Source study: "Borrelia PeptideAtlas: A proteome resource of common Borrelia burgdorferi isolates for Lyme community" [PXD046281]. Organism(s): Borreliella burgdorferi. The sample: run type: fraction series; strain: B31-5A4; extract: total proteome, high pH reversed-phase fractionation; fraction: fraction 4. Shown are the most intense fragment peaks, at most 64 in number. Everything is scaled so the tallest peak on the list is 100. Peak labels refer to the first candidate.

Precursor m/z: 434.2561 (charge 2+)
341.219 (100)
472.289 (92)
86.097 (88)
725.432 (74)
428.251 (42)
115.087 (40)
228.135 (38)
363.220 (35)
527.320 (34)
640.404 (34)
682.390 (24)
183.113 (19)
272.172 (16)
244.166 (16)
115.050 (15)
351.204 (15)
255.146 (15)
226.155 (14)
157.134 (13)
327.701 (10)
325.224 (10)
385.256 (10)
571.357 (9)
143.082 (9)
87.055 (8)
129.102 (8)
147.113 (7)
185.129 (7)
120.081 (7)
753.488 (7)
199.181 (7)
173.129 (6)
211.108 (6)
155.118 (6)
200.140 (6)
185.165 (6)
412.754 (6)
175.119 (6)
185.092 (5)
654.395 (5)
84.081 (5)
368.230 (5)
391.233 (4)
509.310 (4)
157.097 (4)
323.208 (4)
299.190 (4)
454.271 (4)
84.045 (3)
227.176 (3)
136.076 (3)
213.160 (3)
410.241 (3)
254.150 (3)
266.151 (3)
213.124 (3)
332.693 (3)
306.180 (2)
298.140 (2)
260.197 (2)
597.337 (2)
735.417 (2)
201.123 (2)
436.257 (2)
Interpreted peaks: 84.081 is K-NH3 immonium; 86.097 is L/I immonium; 129.102 is y1-H2O; 147.113 is y1; 157.134 is a2; 185.129 is b2; 332.693 is b6^2; 410.241 is b4-H2O; 428.251 is b4; 509.310 is b5-H2O; 527.320 is b5
Call: ALN(+0.98)KVHGK (secure)
Error: +0.3 ppm
Bond coverage: 5 of 7
Measured neutral mass: 866.498 Da